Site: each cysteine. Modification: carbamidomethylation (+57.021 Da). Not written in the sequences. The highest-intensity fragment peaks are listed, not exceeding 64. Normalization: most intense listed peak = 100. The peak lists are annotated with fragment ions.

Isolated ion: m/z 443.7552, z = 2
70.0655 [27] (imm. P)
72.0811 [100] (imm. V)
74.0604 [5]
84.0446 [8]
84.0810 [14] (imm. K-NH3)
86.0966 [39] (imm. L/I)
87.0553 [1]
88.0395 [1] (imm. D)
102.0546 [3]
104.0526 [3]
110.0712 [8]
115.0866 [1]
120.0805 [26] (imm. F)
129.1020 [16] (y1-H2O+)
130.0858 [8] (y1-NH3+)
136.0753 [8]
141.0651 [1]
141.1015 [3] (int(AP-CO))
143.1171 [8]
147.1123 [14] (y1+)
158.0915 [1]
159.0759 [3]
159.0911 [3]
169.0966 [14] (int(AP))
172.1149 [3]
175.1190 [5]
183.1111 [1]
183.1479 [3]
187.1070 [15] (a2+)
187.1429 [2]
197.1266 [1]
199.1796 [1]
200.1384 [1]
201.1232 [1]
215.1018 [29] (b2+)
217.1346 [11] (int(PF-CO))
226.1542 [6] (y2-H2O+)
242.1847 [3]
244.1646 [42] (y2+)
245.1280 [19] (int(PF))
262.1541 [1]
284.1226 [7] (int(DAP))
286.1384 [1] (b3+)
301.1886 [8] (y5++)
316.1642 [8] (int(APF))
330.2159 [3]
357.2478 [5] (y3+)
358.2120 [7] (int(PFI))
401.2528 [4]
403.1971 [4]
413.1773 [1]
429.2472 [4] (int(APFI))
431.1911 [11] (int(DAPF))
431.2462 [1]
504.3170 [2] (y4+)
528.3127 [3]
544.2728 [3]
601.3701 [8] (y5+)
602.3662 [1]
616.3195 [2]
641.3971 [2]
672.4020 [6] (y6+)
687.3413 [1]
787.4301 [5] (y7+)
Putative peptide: VDAPFIPK, 99%
Formula: C43H67N9O11; Cleavages seen: 7 of 7; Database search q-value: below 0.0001; Measured neutral mass: 885.496 Da; Order taken from the database: none

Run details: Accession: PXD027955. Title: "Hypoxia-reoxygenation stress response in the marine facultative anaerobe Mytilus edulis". Source species: Mytilus edulis. Protease: trypsin. The peptides were measured on Q Exactive.